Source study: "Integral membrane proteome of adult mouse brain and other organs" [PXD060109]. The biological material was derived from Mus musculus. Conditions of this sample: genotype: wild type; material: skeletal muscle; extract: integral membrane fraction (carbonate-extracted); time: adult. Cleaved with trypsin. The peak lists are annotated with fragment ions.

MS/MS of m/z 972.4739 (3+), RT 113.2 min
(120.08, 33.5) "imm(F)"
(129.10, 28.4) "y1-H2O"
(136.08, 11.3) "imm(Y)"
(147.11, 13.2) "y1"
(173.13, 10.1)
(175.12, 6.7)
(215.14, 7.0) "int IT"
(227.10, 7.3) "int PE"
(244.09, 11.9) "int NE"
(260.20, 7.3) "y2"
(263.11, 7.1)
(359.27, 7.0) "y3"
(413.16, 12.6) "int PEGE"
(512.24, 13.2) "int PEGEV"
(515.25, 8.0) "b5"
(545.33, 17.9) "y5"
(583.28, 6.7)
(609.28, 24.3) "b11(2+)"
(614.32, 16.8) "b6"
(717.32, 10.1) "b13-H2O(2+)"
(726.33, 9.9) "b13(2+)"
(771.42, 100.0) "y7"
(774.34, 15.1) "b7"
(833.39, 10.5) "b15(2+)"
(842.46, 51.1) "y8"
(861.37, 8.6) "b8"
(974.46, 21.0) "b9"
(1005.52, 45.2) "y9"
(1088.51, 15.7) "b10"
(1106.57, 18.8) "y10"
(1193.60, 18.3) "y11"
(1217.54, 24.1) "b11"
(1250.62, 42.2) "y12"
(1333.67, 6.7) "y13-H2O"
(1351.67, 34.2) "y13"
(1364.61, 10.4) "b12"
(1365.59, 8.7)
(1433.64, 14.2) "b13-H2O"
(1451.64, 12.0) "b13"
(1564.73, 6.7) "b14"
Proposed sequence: KVDGDVC[+57.0215]SLNEFSITGSTYAPEGEVLK (firm, 99%)
Mods: carbamidomethylation on C7
Formula: C126H199N31O46S
Bond coverage: 20 of 26
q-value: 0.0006
Protein: Sarcoplasmic/endoplasmic reticulum calcium ATPase 1 (Atp2a1, Q8R429)
Residues: 371-397
Observed mass: 2914.400 Da
Cleavage: one end was not made by the enzyme
Residues whose order the peaks leave open: K1-D5, P21-E22, G23-E24